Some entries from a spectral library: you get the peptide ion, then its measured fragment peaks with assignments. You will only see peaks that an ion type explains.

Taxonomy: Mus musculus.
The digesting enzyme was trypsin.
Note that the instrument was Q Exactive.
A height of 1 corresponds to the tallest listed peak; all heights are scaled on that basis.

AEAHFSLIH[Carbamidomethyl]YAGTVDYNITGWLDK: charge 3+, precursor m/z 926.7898
mz 136.076 intensity 0.205 imm(Y); mz 159.092 intensity 0.148 imm(W); mz 201.087 intensity 0.212 b2; mz 209.103 intensity 0.195 internal AH; mz 262.139 intensity 0.832 y2; mz 285.134 intensity 0.171 internal HF
mz 375.224 intensity 0.348 y3; mz 381.187 intensity 0.250 a4; mz 409.182 intensity 0.270 b4; mz 532.269 intensity 1.000 b9^2; mz 556.250 intensity 0.244 b5; mz 613.799 intensity 0.646 b10^2
mz 618.326 intensity 0.264 y5; mz 649.318 intensity 0.647 b11^2; mz 835.400 intensity 0.328 b15^2; mz 869.450 intensity 0.371 b8; mz 946.493 intensity 0.247 y8; mz 973.949 intensity 0.238 b17^2
mz 1109.556 intensity 0.644 y9; mz 1481.726 intensity 0.696 y13; mz 1552.762 intensity 0.366 y14; mz 1715.827 intensity 0.284 y15
Confidence: 0.90

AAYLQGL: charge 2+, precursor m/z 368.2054
mz 132.102 intensity 0.209 y1; mz 136.076 intensity 1.000 imm(Y); mz 143.082 intensity 0.029 b2; mz 189.124 intensity 0.182 y2; mz 249.160 intensity 0.209 internal YL-28; mz 277.155 intensity 0.062 internal YL
mz 299.172 intensity 0.054 y3-18; mz 306.145 intensity 0.362 b3; mz 419.230 intensity 0.076 b4
Confidence: 0.95